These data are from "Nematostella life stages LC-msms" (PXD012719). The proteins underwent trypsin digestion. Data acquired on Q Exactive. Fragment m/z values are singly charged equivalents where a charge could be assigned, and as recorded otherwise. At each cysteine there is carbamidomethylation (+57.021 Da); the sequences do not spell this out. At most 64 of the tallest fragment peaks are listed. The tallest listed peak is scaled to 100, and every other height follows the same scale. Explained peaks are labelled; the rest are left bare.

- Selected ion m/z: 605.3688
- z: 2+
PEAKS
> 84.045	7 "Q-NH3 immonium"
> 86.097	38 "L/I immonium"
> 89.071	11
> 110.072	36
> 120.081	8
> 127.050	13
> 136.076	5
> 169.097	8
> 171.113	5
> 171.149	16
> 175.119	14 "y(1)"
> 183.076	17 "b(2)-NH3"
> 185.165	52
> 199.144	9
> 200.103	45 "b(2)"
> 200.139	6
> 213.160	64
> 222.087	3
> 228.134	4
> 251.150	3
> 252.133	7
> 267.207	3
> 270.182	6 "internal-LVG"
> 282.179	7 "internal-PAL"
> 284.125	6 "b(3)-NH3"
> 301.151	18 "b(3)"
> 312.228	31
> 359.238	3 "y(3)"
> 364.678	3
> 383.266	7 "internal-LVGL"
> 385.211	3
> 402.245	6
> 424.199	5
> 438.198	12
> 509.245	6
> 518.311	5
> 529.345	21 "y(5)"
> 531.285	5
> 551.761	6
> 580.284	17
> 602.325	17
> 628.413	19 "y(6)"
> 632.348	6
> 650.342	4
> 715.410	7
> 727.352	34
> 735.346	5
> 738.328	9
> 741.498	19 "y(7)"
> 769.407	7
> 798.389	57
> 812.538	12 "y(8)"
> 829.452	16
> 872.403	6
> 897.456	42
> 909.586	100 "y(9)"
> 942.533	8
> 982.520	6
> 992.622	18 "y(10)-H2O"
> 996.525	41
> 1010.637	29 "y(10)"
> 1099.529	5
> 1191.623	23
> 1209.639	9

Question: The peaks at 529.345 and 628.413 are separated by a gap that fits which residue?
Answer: The separation is 99.068, consistent with valine (V) at residue mass 99.068.

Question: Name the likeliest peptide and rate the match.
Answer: {"AQTPALVGLALR": 0.99}

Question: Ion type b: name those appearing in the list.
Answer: b2 and b3.

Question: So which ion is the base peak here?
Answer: At m/z 909.586 the ion is y(9), which denotes the last 9 residues (PALVGLALR), charge 1+.

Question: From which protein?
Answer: Elongin-B (NEMVEDRAFT_v1g116912, A7SFY6), residues 69 to 80.

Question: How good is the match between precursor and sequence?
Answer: -0.9 ppm, based on a calculated m/z of 605.3693.